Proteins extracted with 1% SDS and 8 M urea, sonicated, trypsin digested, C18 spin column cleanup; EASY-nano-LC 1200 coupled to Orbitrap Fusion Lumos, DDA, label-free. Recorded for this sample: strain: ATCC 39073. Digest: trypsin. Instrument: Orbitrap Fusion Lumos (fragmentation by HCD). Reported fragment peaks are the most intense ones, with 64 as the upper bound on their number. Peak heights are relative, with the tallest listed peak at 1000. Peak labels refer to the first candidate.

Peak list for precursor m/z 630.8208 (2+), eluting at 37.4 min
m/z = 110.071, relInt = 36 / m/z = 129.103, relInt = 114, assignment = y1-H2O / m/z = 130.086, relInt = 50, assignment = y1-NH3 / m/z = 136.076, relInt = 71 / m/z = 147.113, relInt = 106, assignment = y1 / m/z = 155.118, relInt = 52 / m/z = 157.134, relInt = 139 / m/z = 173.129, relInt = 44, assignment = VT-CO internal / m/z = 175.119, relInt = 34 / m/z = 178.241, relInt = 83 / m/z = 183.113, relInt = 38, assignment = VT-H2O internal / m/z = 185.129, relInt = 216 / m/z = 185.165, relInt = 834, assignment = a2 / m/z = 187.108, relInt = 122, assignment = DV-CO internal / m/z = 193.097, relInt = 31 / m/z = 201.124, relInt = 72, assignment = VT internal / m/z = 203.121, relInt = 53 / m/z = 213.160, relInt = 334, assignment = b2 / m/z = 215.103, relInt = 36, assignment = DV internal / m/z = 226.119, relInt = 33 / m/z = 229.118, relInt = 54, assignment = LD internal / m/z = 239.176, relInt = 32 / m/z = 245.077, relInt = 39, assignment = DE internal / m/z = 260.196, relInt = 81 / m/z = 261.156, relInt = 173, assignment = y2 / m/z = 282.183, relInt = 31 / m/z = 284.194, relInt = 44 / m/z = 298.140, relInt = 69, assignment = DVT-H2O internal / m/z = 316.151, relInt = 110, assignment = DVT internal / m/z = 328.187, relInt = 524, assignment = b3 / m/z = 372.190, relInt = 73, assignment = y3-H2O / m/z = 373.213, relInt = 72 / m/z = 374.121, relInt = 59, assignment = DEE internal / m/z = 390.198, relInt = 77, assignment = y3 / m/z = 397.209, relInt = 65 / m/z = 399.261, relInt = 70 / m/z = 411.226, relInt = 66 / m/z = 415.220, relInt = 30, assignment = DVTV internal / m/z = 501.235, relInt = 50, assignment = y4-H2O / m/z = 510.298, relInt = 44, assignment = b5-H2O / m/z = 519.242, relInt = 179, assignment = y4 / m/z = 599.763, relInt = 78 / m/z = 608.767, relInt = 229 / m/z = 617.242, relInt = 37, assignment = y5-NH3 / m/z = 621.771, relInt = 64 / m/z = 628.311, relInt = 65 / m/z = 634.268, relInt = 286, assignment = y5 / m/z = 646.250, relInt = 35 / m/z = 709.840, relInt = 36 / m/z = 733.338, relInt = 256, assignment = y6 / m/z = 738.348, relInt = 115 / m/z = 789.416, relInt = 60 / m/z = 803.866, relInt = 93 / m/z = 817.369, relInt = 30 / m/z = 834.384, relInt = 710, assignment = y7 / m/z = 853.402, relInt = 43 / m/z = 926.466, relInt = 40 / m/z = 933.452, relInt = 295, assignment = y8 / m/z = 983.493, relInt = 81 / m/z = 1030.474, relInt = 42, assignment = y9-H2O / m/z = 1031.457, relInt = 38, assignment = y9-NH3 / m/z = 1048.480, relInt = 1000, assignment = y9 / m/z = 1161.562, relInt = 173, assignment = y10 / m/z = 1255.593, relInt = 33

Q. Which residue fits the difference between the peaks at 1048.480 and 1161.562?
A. Peak-to-peak difference 113.082; matches leucine or isoleucine (L/I), residue mass 113.084.

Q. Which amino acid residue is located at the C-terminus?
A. K = lysine.

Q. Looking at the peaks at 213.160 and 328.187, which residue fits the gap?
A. It works out to 115.027, which fits aspartate (D) (residue mass 115.027).

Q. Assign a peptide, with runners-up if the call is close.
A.
1) VLDVTVDEENK, 0.99